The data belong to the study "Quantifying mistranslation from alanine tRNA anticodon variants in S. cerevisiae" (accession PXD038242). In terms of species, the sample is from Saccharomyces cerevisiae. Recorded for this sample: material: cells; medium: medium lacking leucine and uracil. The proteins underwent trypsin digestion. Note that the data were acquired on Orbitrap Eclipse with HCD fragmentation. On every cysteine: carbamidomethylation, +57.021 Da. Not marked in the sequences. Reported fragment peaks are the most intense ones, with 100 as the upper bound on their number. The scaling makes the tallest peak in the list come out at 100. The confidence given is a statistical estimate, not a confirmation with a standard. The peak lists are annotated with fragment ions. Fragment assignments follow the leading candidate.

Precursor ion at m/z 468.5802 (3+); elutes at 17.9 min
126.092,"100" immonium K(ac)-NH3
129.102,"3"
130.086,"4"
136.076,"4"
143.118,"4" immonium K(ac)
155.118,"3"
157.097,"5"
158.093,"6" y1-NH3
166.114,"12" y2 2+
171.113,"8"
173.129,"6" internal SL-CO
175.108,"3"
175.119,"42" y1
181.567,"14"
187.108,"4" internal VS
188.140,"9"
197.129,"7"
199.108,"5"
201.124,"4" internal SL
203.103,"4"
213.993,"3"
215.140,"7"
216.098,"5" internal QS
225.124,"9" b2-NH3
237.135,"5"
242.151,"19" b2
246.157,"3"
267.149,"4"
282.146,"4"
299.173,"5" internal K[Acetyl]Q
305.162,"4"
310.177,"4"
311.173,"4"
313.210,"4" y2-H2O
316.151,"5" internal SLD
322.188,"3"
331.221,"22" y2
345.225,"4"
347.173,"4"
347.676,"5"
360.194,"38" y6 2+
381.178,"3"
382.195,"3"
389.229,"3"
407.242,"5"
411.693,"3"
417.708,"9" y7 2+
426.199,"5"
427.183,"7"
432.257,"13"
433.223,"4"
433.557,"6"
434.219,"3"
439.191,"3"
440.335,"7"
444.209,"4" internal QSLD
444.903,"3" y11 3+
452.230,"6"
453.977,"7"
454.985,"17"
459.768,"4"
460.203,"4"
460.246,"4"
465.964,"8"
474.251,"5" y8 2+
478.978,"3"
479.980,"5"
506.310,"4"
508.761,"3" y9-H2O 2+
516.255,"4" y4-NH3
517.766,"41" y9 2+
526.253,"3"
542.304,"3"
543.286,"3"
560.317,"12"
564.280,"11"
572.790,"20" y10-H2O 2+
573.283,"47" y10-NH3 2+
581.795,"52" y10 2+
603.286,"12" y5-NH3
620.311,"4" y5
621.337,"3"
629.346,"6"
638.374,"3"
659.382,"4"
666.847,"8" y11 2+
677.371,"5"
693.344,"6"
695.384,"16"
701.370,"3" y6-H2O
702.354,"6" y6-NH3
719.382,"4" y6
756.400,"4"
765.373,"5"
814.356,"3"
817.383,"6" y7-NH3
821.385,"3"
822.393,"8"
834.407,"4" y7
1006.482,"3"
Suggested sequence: AK[Acetyl]QSLDVSSDRR (confident, 99%)
Modified residues: acetylation on K2; Calculated mass: 1402.7165 Da; Mass error: +1.6 ppm; Share of listed intensity explained: 60%; Bond coverage: 9 of 11; Observed mass: 1402.719 Da; Order taken from the database: S8-D10